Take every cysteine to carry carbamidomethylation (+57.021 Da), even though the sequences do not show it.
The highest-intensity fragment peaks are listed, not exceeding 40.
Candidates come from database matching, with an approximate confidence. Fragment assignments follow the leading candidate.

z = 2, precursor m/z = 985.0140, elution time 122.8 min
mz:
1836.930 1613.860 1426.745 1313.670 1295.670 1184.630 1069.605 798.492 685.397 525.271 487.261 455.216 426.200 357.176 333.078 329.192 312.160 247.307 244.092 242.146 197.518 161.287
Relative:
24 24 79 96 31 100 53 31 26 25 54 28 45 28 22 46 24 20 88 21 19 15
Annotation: y3 at 329.19, y5 at 487.26, y7 at 685.40, y8 at 798.49, y11 at 1069.61, y12 at 1184.63, y13 at 1313.67, y14 at 1426.75, b2 at 244.09, b3 at 357.18, y13-H2O at 1295.67, b4-H2O at 426.20, b5-H2O at 525.27
Plausible peptides:
  DQLSVLEN(deam)GVDIVVGTPGR (confidence 99%)
Modified residues: deamidation on N8; Molecular formula: C84H141N23O31; Explained intensity: 78%; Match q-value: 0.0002; Observed mass: 1968.013 Da; Residues whose order the peaks leave open: D1-Q2, S4-V5, G9-D11, G15-T16, P17-R19

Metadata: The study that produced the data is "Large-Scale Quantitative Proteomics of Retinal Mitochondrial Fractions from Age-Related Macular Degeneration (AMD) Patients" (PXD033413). The sample is from Homo sapiens. The sample: material: retinal pigment epithelium, organelle-enriched fraction; clinical group: no AMD (Minnesota Grading System stage 1). Digestion of the proteins employed trypsin. Analysis was carried out on Orbitrap Fusion Lumos.